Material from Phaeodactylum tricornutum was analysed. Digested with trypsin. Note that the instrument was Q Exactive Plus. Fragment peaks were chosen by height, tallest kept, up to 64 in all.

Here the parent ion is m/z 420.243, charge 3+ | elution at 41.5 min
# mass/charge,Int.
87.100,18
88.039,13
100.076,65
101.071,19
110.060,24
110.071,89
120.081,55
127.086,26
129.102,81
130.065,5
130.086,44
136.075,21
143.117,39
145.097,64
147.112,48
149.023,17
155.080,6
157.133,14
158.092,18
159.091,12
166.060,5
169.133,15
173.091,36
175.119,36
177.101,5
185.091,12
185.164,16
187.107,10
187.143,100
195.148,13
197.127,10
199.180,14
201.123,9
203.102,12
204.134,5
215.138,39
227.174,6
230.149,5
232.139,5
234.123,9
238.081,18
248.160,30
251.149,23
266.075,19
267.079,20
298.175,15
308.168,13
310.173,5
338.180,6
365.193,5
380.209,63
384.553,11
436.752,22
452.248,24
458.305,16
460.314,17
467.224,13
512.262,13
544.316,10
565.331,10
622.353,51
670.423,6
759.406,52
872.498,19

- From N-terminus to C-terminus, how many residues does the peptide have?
  12 residues long.

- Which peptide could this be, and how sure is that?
  ATTILHGLGFTK (confidence 99%)

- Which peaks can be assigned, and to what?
  110.071: H immonium, 120.081: F immonium, 129.102: y1-H2O, 130.086: y1-NH3, 145.097: a2, 147.112: y1, 155.080: b2-H2O, 173.091: b2, 185.091: internal TT-H2O, 187.143: internal TI-CO, 197.127: internal TI-H2O, 199.180: internal IL-CO, 203.102: internal TT, 215.138: internal TI, 227.174: internal IL, 230.149: y2-H2O, 248.160: y2, 251.149: internal LH, 308.168: internal LHG, 365.193: internal HGLG, 380.209: y7²⁺, 436.752: y8²⁺, 452.248: y4, 565.331: y5, 622.353: y6, 759.406: y7, 872.498: y8

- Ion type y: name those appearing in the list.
  y1, y2, y4, y5, y6, y7 and y8.

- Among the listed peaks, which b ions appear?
  b2.

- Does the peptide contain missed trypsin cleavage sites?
  Zero missed sites.

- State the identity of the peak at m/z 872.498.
  mz=872.498; ion=y8; description=the last 8 residues (LHGLGFTK), charge 1+